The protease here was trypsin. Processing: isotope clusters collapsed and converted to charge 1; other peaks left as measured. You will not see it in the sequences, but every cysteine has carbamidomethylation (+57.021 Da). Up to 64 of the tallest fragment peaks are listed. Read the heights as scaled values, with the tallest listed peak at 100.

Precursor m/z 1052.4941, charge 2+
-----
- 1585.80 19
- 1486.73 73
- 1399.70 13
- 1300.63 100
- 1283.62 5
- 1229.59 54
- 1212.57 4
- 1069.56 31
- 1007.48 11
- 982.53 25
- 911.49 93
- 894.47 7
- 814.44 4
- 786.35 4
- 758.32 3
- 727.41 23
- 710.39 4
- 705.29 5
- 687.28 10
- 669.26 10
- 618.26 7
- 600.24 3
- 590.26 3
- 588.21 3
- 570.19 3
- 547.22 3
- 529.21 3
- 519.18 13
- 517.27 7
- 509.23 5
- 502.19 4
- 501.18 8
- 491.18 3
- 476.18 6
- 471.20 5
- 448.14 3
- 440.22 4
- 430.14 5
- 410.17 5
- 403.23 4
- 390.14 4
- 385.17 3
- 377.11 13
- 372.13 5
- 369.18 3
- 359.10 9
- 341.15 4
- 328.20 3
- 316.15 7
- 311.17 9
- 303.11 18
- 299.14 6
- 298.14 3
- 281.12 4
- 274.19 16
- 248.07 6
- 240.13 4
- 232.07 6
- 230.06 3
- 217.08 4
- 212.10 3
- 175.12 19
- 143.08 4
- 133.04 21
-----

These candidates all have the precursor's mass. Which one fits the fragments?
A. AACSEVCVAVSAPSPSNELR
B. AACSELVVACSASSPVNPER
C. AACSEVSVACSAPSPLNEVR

C, peptide AACSEVSVACSAPSPLNEVR. Matched b and y ions per candidate: 8 for A, 6 for B and 20 for C.

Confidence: secure, 99%
Peak identities:
133.04	imm C(cam)
143.08	b2
175.12	y1
217.08	int(SE)
230.06	int(CS-18)
232.07	int(AC)
248.07	int(CS)
274.19	y2
298.14	int(SEV-18)
303.11	b3
316.15	int(SEV)
359.10	int(CSE-18)
372.13	b4-18
377.11	int(CSE)
390.14	b4
403.23	y3
476.18	int(CSEV)
491.18	a5
501.18	b5-18
517.27	y4
519.18	b5
590.26	a6
600.24	b6-18
618.26	b6
687.28	b7-18
705.29	b7
710.39	y6-17
727.41	y6
786.35	b8-18
814.44	y7
894.47	y8-17
911.49	y8
982.53	y9
1069.56	y10
1212.57	y11-17
1229.59	y11
1300.63	y12
1399.70	y13
1486.73	y14
1585.80	y15